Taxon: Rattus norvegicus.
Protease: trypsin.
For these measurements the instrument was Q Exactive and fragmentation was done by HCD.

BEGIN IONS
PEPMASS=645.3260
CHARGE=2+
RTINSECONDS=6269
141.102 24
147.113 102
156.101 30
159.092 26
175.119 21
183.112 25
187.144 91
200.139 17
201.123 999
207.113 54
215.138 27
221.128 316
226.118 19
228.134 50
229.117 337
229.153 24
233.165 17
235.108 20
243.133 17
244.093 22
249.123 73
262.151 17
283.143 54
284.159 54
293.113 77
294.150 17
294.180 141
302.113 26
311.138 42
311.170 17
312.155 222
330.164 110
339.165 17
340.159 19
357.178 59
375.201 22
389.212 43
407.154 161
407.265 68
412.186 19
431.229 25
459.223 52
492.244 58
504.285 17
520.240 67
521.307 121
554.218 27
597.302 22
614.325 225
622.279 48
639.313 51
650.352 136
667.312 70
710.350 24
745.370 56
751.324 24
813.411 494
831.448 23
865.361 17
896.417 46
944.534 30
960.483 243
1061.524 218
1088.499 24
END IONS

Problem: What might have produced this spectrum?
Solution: DLTFYENLFK 99%

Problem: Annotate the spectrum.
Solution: 147.113 = y1; 187.144 = internal LT-CO; 200.139 = internal NL-CO; 201.123 = a2; 215.138 = internal LT; 221.128 = internal TF-CO; 228.134 = internal NL; 229.117 = b2; 244.093 = internal EN; 249.123 = internal TF; 283.143 = internal FY-CO; 293.113 = internal YE; 294.180 = y2; 311.138 = internal FY; 312.155 = b3-H2O; 330.164 = b3; 339.165 = internal ENL-H2O; 357.178 = internal ENL; 375.201 = internal NLF; 407.154 = internal YEN; 407.265 = y3; 412.186 = internal TFY; 459.223 = b4-H2O; 504.285 = y4-NH3; 520.240 = internal YENL; 521.307 = y4; 622.279 = b5-H2O; 650.352 = y5; 751.324 = b6-H2O; 813.411 = y6; 865.361 = b7-H2O; 960.483 = y7; 1061.524 = y8

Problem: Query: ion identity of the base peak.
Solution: What appears at m/z 201.123 is a2, namely the first 2 residues (DL), charge 1+, minus CO.